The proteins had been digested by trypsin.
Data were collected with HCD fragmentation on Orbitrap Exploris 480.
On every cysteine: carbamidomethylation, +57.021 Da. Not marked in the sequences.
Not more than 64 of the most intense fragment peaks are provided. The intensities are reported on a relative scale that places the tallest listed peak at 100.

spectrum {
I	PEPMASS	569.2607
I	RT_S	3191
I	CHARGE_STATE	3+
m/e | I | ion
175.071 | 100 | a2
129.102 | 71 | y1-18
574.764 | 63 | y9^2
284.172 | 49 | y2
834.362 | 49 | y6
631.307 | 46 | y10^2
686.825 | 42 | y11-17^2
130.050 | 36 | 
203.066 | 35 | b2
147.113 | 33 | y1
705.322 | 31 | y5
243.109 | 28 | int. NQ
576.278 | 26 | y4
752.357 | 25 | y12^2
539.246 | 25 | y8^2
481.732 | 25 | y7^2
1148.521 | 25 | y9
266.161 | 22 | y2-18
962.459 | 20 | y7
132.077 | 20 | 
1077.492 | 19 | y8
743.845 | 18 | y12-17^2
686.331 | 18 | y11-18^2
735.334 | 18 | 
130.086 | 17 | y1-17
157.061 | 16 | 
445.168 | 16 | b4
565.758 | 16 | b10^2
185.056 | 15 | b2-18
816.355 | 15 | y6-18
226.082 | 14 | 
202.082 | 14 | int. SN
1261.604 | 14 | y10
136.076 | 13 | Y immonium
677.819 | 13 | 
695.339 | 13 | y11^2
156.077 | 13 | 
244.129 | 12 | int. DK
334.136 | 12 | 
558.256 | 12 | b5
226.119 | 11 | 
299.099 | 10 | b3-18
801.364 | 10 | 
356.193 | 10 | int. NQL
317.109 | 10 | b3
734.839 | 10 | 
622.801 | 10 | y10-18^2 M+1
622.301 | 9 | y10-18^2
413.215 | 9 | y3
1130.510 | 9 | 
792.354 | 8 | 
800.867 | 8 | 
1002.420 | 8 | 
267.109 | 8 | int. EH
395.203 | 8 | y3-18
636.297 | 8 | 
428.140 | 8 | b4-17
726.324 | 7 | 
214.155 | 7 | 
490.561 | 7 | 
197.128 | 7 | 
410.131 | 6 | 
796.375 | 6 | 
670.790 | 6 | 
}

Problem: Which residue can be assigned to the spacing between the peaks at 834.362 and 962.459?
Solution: Between the peaks lies a gap of 128.097, matching lysine (K), for which the residue mass is 128.095.

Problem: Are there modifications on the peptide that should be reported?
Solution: No, nothing to report.

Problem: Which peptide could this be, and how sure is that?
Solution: DSNQLADKEEYEHK - 0.99

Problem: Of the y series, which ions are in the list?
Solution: y1, y2, y3, y4, y5, y6, y7, y8, y9, y10, y11 and y12.

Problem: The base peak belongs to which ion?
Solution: The ion a2 gives the peak at m/z 175.071; it corresponds to the first 2 residues (DS), charge 1+, minus CO.